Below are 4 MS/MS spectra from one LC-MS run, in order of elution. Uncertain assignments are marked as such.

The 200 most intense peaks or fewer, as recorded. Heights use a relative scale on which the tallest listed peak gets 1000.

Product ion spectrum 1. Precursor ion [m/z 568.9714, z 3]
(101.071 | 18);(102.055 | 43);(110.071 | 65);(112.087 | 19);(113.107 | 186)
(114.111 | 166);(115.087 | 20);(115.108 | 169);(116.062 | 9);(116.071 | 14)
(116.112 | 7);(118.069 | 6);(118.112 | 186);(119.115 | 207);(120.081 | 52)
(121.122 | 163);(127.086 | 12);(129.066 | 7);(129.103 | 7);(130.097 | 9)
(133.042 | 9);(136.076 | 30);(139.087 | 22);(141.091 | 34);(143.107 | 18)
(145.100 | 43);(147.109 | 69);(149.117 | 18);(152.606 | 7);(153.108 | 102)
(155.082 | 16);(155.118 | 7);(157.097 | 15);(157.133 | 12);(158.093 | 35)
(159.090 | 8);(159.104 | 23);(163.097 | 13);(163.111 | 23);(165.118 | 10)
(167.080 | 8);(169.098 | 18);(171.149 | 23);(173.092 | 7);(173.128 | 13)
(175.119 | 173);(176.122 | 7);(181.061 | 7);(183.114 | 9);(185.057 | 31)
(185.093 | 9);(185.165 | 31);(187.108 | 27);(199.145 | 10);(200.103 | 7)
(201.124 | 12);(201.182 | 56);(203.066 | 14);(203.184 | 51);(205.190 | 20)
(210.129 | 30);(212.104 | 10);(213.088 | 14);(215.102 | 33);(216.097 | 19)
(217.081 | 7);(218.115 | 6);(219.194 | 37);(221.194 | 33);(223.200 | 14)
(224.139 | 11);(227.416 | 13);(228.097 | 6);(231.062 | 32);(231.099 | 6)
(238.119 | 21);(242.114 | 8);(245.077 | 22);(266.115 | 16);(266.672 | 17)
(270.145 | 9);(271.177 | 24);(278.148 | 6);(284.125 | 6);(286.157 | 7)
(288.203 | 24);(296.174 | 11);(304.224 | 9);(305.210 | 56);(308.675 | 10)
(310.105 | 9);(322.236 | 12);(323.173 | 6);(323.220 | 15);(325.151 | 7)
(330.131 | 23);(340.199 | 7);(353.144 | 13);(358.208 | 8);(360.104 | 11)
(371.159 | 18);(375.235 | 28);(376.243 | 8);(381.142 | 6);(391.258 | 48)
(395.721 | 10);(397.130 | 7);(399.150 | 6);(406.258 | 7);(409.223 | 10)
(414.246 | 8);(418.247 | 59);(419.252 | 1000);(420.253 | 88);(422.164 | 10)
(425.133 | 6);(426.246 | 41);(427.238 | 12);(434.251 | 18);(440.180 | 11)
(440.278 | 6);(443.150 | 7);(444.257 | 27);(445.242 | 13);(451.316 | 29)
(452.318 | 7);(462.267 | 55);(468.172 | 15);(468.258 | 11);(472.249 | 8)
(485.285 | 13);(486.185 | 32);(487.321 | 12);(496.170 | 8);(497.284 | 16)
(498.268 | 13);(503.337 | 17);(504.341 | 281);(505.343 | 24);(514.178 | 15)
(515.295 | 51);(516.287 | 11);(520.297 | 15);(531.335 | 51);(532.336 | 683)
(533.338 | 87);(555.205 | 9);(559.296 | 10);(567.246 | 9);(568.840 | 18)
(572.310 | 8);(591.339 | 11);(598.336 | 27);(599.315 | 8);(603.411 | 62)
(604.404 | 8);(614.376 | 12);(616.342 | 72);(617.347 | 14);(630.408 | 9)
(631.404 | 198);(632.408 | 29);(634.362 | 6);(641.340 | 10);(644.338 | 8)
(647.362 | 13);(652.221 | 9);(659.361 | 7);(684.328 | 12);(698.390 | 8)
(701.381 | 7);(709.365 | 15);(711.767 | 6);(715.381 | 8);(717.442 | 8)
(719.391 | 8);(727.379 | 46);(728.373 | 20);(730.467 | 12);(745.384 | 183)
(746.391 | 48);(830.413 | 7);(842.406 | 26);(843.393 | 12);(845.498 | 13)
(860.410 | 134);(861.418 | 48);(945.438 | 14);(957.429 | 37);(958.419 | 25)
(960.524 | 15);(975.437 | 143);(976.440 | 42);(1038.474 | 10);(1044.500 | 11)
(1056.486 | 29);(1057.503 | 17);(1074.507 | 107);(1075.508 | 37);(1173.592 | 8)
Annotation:
- 419.25: b(1)
- 532.34: b(2)
- 504.34: a(2)
- 119.12: reporter ion
- 631.40: b(3)
- 118.11: reporter ion
- 113.11: reporter ion
- 745.38: y(7)
- 175.12: y(1)
- 115.11: reporter ion
- 114.11: reporter ion
- 121.12: reporter ion
- 975.44: y(9)
- 860.41: y(8)
- 1074.51: y(10)
- 420.25: b(1) isotope
- 533.34: b(2) isotope
- 616.34: y(6)
- 603.41: a(3)
- 305.21: tag ion
- 515.30: y(5)
- 391.26: a(1)
- 861.42: y(8) isotope
- 746.39: y(7) isotope
- 727.38: y(7)-H2O
- 102.06: Imm-E
- 976.44: y(9) isotope
- 426.25: y(4)-H2O
- 957.43: y(9)-H2O
- 1075.51: y(10) isotope
- 158.09: y(1)-NH3
- 215.10: int. VD
- 231.06: int. DD
- 1056.49: y(10)-H2O
- 632.41: b(3) isotope
- 375.24: y(3)
- 444.26: y(4)
- 598.34: y(6)-H2O
- 187.11: int. VD-CO
- 842.41: y(8)-H2O
- 958.42: y(9)-NH3
- 505.34: a(2) isotope
- 288.20: y(2)
- 271.18: y(2)-NH3
- 330.13: int. VDD
- 171.15: int. VV-CO
- 245.08: int. DE
- 112.09: Imm-R-NH3
- 371.16: int. ETAS[-18.0106]
- 155.08: int. TA-H2O
- 497.28: y(5)-H2O
- 960.52: b(6)
- 213.09: int. ET-H2O
- 203.07: int. DD-CO
- 617.35: y(6) isotope
- 173.13: int. SL-CO
- 845.50: b(5)
- 498.27: y(5)-NH3
- 730.47: b(4)
- 614.38: b(3)-NH3
- 843.39: y(8)-NH3
- 201.12: int. SL
- 360.10: int. DDE
- 199.15: int. VV
- 308.68: y(6)^2
- 270.15: int. S[-18.0106]SL
- 183.11: int. SL-H2O
- 358.21: y(3)-NH3
- 599.32: y(6)-NH3
- 242.11: int. TAS[-18.0106]
- 116.11: reporter ion
- 176.12: y(1) isotope
- 217.08: int. DE-CO
- 173.09: int. TA
- 231.10: int. ET
- 228.10: int. AS[-18.0106]S
Putative peptide: [+304.2054]-NLVVDDETAS[-18.0106]SLR, probability 65%; else [+304.2054]-NLVVDDETASS[-18.0106]LR, probability 5%; else none of these, probability 30%

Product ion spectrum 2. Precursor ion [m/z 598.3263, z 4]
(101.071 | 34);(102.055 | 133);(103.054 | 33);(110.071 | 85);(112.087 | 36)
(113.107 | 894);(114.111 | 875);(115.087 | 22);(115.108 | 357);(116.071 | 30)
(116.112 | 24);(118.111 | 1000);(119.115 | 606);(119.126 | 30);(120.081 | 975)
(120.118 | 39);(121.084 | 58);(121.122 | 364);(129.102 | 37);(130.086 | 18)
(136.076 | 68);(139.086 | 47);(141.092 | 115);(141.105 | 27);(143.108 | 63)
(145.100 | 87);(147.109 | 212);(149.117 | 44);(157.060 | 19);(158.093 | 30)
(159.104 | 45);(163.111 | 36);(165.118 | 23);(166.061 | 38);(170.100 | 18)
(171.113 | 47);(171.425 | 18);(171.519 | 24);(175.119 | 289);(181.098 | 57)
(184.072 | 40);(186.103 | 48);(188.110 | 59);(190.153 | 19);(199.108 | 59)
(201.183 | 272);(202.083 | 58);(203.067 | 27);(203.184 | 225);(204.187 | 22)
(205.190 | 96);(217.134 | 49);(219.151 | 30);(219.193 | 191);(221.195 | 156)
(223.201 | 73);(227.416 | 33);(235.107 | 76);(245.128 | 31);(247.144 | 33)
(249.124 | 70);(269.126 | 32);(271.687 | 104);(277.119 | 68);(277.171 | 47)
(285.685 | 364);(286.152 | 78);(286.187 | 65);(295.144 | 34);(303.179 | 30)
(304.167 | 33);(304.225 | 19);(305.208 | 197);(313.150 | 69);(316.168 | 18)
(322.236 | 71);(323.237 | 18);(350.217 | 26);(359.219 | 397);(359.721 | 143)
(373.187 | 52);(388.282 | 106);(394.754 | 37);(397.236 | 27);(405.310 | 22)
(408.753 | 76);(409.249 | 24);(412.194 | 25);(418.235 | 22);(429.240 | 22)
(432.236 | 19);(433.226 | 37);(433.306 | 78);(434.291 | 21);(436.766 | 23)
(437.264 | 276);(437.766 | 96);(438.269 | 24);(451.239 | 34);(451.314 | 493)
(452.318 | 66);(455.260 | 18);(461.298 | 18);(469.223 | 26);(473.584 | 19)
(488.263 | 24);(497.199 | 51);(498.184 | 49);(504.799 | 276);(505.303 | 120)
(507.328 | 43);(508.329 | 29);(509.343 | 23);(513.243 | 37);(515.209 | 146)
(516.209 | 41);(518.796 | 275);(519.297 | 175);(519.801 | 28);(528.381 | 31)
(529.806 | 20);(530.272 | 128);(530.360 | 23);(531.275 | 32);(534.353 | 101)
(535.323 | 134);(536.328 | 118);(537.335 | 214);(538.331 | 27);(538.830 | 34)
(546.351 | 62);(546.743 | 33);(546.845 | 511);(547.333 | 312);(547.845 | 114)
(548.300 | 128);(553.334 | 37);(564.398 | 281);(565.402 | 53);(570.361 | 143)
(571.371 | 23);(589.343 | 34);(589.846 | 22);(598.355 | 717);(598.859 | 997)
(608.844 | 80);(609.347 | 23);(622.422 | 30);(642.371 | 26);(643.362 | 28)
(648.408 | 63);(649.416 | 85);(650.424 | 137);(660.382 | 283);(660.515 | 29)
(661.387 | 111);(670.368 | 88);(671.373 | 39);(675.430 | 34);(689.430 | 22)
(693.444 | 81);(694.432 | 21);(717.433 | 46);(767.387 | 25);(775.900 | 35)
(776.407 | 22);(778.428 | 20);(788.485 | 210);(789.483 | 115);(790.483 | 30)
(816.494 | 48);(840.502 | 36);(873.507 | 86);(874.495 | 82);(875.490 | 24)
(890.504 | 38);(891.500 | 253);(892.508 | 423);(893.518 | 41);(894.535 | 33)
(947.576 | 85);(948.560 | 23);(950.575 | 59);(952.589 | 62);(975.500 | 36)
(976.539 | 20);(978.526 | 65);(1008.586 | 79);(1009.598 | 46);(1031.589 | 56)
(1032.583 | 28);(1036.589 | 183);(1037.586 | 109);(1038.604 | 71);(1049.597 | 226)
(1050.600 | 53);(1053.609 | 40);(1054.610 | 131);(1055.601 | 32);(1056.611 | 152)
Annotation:
- 118.11: reporter ion
- 113.11: reporter ion
- 114.11: reporter ion
- 119.12: reporter ion
- 451.31: y(1)
- 359.22: b(3)^2
- 121.12: reporter ion
- 285.69: b(2)^2
- 115.11: reporter ion
- 564.40: y(2)
- 437.26: b(5)^2
- 518.80: b(6)^2
- 305.21: tag ion
- 1036.59: b(6)
- 519.30: b(6)^2 isotope
- 515.21: int. PTNSD
- 570.36: b(2)
- 359.72: b(3)^2 isotope
- 102.06: Imm-E
- 1037.59: b(6) isotope
- 437.77: b(5)^2 isotope
- 873.51: b(5)
- 110.07: Imm-H
- 693.44: y(3)
- 608.84: b(8)-H2O^2
- 1008.59: a(6)
- 433.31: b(1)
- 408.75: b(4)^2
- 313.15: int. PTN
- 136.08: Imm-Y
- 452.32: y(1) isotope
- 286.19: b(2)^2 isotope
- 565.40: y(2) isotope
- 816.49: b(4)
- 277.17: b(2)-NH3^2
- 1009.60: a(6) isotope
- 717.43: b(3)
- 516.21: int. PTNSD isotope
- 120.12: reporter ion
- 553.33: b(2)-NH3
- 840.50: y(4)
- 775.90: b(11)^2
- 675.43: y(3)-H2O
- 519.80: b(6)^2 2nd isotope
- 350.22: b(3)-H2O^2
- 767.39: b(11)-NH3^2
- 116.11: reporter ion
- 438.27: b(5)^2 2nd isotope
- 609.35: b(8)-H2O^2 isotope
- 689.43: a(3)
- 405.31: a(1)
- 776.41: b(11)^2 isotope
- 434.29: y(1)-NH3
Putative peptide: [+304.2054]-KHFVGYPTNSDFELK[+304.2054], probability 65%; else K[+304.2054]HFVGYPTNSDFELK[+304.2054], probability 30%

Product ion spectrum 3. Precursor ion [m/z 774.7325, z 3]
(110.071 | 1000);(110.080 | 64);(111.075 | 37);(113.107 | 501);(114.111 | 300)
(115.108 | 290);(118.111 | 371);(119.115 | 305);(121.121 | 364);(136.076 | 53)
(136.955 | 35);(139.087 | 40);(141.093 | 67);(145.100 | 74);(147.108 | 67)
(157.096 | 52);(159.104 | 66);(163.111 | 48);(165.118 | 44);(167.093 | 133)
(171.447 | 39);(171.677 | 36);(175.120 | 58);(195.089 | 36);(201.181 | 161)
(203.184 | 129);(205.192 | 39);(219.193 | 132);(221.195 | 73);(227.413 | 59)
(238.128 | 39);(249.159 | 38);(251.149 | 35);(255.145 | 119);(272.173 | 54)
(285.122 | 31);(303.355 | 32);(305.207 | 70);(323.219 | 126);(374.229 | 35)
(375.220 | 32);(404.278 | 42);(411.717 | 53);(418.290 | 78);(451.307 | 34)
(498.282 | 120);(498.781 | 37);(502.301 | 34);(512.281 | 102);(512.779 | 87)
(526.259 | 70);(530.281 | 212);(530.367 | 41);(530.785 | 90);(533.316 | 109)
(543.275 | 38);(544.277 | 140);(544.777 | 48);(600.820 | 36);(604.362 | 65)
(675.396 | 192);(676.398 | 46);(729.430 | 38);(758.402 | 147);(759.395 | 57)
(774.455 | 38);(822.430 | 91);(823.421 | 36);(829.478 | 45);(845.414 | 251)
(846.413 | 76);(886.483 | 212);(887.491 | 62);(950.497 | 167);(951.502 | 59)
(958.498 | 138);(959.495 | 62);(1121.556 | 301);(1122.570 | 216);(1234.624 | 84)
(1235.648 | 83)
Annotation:
- 110.07: Imm-H
- 113.11: reporter ion
- 118.11: reporter ion
- 121.12: reporter ion
- 119.12: reporter ion
- 1121.56: y(11)
- 114.11: reporter ion
- 115.11: reporter ion
- 845.41: y(9)
- 675.40: b(4)
- 950.50: b(7)
- 544.28: b(8)^2
- 958.50: y(10)
- 167.09: int. GH-CO
- 255.15: y(2)-NH3
- 533.32: b(2)
- 822.43: b(5)
- 1234.62: y(12)
- 418.29: b(1)
- 846.41: y(9) isotope
- 526.26: y(5)-NH3
- 604.36: b(3)
- 959.50: y(10) isotope
- 951.50: b(7) isotope
- 175.12: y(1)
- 272.17: y(2)
- 136.08: Imm-Y
- 544.78: b(8)^2 isotope
- 676.40: b(4) isotope
- 111.08: Imm-H isotope
- 600.82: b(9)^2
- 195.09: int. GH
- 251.15: int. HI
Putative peptide: [+304.2054]-LDAAM[+15.9949]AGHIYISGSAPSSPR at M+1, probability 99%
Monoisotopic mass: 2320.1788 Da
Cleavages seen: 12 of 19
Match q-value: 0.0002

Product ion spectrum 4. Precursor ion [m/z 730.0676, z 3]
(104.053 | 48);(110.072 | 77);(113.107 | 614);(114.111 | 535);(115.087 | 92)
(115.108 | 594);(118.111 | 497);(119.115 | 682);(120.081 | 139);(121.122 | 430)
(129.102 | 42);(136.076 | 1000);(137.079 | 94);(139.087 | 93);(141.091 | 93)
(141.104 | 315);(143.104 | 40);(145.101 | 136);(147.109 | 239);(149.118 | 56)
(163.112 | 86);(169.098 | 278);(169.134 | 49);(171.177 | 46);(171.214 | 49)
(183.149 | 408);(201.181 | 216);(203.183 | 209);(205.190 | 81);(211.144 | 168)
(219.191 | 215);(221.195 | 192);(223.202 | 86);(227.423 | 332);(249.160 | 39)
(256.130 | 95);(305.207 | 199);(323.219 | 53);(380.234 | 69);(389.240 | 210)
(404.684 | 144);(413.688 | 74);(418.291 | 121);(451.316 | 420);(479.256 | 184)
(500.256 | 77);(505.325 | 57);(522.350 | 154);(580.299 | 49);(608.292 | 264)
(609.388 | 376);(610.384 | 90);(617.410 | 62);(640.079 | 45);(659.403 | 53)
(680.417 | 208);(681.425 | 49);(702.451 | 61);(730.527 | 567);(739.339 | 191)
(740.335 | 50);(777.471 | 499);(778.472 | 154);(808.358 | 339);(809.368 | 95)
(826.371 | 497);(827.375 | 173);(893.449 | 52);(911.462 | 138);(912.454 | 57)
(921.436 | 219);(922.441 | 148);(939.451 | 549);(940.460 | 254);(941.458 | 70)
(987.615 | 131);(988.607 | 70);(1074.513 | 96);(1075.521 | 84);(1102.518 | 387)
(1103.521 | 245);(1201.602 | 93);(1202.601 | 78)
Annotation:
- 136.08: Imm-Y
- 119.12: reporter ion
- 113.11: reporter ion
- 115.11: reporter ion
- 939.45: b(5)
- 114.11: reporter ion
- 777.47: y(5)
- 118.11: reporter ion
- 826.37: b(4)
- 121.12: reporter ion
- 451.32: y(1)
- 183.15: int. PL-CO
- 1102.52: b(6)
- 609.39: y(3)
- 808.36: b(4)-H2O
- 169.10: int. PA
- 608.29: b(2)
- 940.46: b(5) isotope
- 1103.52: b(6) isotope
- 921.44: b(5)-H2O
- 389.24: y(5)^2
- 680.42: y(4)
- 739.34: b(3)
- 479.26: b(1)
- 827.38: b(4) isotope
- 211.14: int. PL
- 522.35: y(2)
- 778.47: y(5) isotope
- 922.44: b(5)-H2O isotope
- 911.46: a(5)
- 987.62: y(7)
- 809.37: b(4)-H2O isotope
- 137.08: Imm-Y isotope
- 1201.60: b(7)
- 1202.60: b(7) isotope
- 941.46: b(5) 2nd isotope
- 380.23: y(5)-H2O^2
- 505.33: y(2)-NH3
- 580.30: a(2)
- 681.43: y(4) isotope
- 104.05: Imm-M
Putative peptide: [+304.2054]-C[+71.0371]EMSLYVPLPASAK[+304.2054], probability 90%
Monoisotopic mass: 2187.1893 Da
Cleavages seen: 12 of 13
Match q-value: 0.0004

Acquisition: Origin (species): Capra hircus. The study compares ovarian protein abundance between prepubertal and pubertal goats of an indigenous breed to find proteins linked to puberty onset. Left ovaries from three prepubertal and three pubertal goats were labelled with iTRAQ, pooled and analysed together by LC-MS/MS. Sample details: strain: Anhui white goat; material: ovary; itraq mix: prepubertal and pubertal ovaries. The protease here was trypsin. Spectra from Q Exactive HF.